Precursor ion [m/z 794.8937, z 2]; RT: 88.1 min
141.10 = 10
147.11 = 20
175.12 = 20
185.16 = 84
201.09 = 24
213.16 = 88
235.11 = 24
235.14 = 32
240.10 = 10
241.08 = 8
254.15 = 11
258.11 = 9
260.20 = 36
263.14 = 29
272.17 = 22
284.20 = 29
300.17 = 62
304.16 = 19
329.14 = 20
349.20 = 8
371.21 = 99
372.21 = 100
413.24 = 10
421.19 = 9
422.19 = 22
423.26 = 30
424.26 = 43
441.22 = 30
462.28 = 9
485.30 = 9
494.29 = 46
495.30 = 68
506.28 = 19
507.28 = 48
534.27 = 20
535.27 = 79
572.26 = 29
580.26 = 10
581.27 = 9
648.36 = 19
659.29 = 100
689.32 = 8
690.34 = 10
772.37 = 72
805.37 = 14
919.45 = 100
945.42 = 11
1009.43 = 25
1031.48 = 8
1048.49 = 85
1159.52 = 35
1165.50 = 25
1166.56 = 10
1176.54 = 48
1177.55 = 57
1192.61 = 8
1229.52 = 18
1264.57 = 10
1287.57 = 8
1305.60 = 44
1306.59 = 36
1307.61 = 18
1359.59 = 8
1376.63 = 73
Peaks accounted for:
175.12  y1
304.16  y2
441.22  y3
572.26  y4
659.29  y5
772.37  y6
919.45  y7
1048.49  y8
1176.54  y9
1305.60  y10
1376.63  y11
213.16  b2
284.20  b3
413.24  b4
1159.52  y9-NH3
580.26  y9-NH3++
1287.57  y10-H2O
1359.59  y11-NH3
185.16  a2
201.09  internal AE
240.10  internal EQ-H2O
258.11  internal EQ
329.14  internal AEQ
1177.55  y9 13C
Possible sequences:
#1 VLAEQEFLSMHER: very strong
Cleavages seen: 11 of 12
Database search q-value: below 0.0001
Neutral mass: 1587.773 Da
Residues the ladder does not order: V1-L2

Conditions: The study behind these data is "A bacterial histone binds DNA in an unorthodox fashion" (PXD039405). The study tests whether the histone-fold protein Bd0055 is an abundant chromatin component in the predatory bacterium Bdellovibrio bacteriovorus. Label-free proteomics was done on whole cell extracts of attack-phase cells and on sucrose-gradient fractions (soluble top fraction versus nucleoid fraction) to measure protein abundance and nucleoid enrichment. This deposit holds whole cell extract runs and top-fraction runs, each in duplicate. Conditions of this sample: organism: Bdellovibrio bacteriovorus; material: cells; extract: whole cell extract; method: Q Exactive, HCD, 120 min gradient. The digesting enzyme was trypsin. Fragmentation method: HCD.